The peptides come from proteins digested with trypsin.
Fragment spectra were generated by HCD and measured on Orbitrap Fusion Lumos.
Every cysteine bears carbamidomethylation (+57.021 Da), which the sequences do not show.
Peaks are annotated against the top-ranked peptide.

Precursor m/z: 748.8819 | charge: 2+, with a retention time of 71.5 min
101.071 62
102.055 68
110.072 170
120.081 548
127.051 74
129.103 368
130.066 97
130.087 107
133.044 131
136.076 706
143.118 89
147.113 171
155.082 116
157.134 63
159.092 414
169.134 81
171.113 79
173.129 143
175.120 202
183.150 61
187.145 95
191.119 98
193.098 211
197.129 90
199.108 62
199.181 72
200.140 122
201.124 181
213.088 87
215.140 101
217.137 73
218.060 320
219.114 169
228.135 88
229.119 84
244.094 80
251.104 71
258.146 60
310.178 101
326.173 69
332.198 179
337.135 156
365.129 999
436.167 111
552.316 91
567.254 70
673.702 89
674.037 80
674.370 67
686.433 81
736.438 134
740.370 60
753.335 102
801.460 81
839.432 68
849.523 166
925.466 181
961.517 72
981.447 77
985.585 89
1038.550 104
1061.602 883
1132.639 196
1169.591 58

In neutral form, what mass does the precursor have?
1495.749 Da, where the mass equals 2 times (m/z − 1.00728).

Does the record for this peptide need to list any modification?
Negative.

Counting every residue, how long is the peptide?
13 residues.

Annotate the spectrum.
Imm-F: 120.081
a1: 133.044
Imm-Y: 136.076
y1: 175.120
FA-CO internal: 191.119
DI-CO internal: 201.124
PD internal: 213.088
b2: 218.060
FA internal: 219.114
DI internal: 229.119
PDI internal: 326.173
a3: 337.135
b3: 365.129
b4: 436.167
y4: 552.316
y6: 736.438
precursor-NH3++: 740.370
y7: 849.523
y9: 1061.602
y10: 1132.639

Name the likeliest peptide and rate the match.
1) CGFAPDIAILYTR (prob. 99%)

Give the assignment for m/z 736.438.
m/z 736.438 is assigned as y6, that is, the last 6 residues (AILYTR), charge 1+.